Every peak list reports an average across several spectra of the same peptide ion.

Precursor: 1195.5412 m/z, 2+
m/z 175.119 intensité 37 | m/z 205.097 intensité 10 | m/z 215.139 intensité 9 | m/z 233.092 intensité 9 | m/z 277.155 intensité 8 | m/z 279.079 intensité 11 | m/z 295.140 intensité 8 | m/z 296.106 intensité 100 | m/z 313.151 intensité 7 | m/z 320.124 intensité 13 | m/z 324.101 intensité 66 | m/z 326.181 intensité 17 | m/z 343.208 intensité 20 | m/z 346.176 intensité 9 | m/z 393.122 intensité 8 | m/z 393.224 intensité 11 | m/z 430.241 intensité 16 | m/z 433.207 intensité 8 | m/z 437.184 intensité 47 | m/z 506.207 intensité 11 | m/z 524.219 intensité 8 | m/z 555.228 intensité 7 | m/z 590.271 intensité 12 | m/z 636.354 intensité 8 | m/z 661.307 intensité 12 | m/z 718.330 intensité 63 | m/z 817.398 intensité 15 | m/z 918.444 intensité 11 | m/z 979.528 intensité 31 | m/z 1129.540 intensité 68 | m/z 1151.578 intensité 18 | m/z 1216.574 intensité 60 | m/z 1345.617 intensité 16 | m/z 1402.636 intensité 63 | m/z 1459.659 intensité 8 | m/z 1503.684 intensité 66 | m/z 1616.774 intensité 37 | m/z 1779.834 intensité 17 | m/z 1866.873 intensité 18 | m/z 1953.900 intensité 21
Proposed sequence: C[Carbamidomethyl]YLSSYLTGESPNTVGAC[Carbamidomethyl]SPAR (very high, 99%)
Elemental formula: C100H156N28O36S2
Assigned peaks:
y1 175.12
internal-LT 215.14
internal-YL 277.16
internal-PNT-H2O 295.14
a2 296.11
internal-PNT 313.15
b2 324.10
y3-NH3 326.18
y3 343.21
y4 430.24
b3 437.18
b4-H2O 506.21
b4 524.22
y5 590.27
y6 661.31
y7 718.33
y8 817.40
y9 918.44
y11 1129.54
y12 1216.57
y13 1345.62
y14 1402.64
y15 1503.68
y16 1616.77
y17 1779.83
y18 1866.87
y19 1953.90

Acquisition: Sample species: Escherichia coli. Spectra were acquired by HCD fragmentation.